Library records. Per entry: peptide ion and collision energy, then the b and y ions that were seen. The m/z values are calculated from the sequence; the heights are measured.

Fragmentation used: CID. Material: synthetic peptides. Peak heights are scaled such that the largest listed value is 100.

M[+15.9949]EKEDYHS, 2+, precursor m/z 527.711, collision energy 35
243.1088   5 y2, 277.0853   5 b2, 389.6719   6 y6 2+, 405.1802   3 b3,
406.1721   54 y3, 475.1896   100 b7 2+, 521.1990   6 y4, 649.2498   82 b5,
650.2416   29 y5, 778.3366   9 y6, 812.3131   15 b6

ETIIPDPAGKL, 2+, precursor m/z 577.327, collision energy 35
231.0975   1 b2, 317.2183   2 y3, 344.1816   9 b3, 349.1976   2 y7 2+,
405.7396   3 y8 2+, 457.2657   17 b4, 485.3082   9 y5, 511.7795   4 b10 2+,
512.8055   2 y10 2+, 554.3184   2 b5, 600.3351   1 y6, 669.3454   3 b6,
697.3879   100 y7, 810.4720   10 y8, 837.4352   1 b8, 923.5560   4 y9

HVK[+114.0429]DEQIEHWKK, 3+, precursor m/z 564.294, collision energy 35
237.1346   14 b2, 240.1399   2 b3 2+, 275.2078   3 y2, 299.6766   8 y4 2+,
362.1747   4 b5 2+, 364.1979   2 y5 2+, 420.7400   5 y6 2+, 426.2039   7 b6 2+,
461.2871   20 y3, 479.2725   14 b3, 482.7460   8 b7 2+, 484.7693   9 y7 2+,
547.2673   15 b8 2+, 549.2905   49 y8 2+, 594.2994   30 b4, 598.3460   18 y4,
606.8040   6 y9 2+, 615.7968   31 b9 2+, 708.8364   33 b10 2+, 723.3420   14 b5,
727.3886   47 y5, 772.8839   100 b11 2+, 777.4072   28 y11 2+, 840.4727   10 y6,
851.4006   8 b6, 964.4847   4 b7, 1093.5272   6 b8, 1230.5862   3 b9

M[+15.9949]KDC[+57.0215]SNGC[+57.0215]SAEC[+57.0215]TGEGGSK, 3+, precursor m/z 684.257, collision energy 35
267.6295   2 y6 2+, 276.1376   1 b2, 291.1663   2 y3, 318.1534   4 y7 2+,
348.1878   21 y4, 391.1646   5 b3, 398.1687   13 y8 2+, 405.1495   4 b7 2+,
462.6900   17 y9 2+, 477.2303   8 y5, 485.1648   18 b8 2+, 498.2086   9 y10 2+,
528.6808   12 b9 2+, 534.2518   68 y6, 541.7245   19 y11 2+, 551.1953   2 b4,
564.1993   58 b10 2+, 621.7399   29 y12 2+, 628.7206   85 b11 2+, 635.2995   79 y7,
638.2272   10 b5, 650.2506   12 y13 2+, 708.7360   39 b12 2+, 750.7881   18 y15 2+,
752.2702   20 b6, 759.2598   35 b13 2+, 787.7706   15 b14 2+, 795.3301   100 y8,
809.2916   19 b7, 830.8035   2 y16 2+, 852.2919   7 b15 2+, 880.8026   5 b16 2+,
888.3169   3 y17 2+, 909.3133   15 b17 2+, 924.3727   81 y9, 952.8293   21 b18 2+,
969.3223   18 b8, 995.4099   14 y10, 1056.3544   11 b9, 1082.4419   11 y11,
1127.3915   4 b10, 1256.4341   5 b11